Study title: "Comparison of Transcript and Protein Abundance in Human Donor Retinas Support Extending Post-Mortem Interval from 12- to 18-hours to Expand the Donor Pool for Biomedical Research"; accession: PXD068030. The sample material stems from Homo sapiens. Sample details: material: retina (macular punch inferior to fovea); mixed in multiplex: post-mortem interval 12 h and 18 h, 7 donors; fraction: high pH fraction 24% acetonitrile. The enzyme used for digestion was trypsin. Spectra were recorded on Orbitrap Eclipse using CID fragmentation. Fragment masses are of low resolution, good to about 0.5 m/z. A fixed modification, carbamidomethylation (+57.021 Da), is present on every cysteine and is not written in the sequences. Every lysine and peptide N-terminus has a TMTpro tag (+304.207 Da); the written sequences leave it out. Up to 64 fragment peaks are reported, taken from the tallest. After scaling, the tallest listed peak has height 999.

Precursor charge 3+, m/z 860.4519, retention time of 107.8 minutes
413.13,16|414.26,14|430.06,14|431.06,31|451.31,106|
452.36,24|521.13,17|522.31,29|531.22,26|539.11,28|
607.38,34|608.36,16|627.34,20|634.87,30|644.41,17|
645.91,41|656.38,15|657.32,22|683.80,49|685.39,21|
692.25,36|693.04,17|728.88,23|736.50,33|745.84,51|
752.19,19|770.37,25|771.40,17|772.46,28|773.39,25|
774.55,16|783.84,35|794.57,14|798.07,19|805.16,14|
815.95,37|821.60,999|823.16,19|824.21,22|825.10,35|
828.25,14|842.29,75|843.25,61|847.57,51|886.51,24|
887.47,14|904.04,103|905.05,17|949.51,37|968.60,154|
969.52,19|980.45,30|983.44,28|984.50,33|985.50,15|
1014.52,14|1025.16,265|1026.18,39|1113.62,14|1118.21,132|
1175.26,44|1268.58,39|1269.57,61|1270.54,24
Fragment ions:
* 821.60 = b19^3
* 1025.16 = b16^2
* 968.60 = b15^2 or y8-17
* 1118.21 = b17^2
* 904.04 = b14^2
* 847.57 = b13^2
* 1175.26 = b18^2
* 1268.58 = b9
* 692.25 = b10^2
* 634.87 = b9^2
* 531.22 = y4
* 886.51 = y7
* 627.34 = y5-17
* 887.47 = y7 iso1
Match: DAAHLVNQDDPNVLEIWNLV 0.99
Molecular formula: C109[13C]7H180N28[15N]2O36
Precursor error: -0.5 ppm
Bonds covered: 8 of 19
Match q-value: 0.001
Source protein: Alanine--tRNA ligase, cytoplasmic (AARS1, P49588)
Residues: 199-218
Organism: Homo sapiens
Observed mass: 2578.334 Da
Termini: one end was not made by the enzyme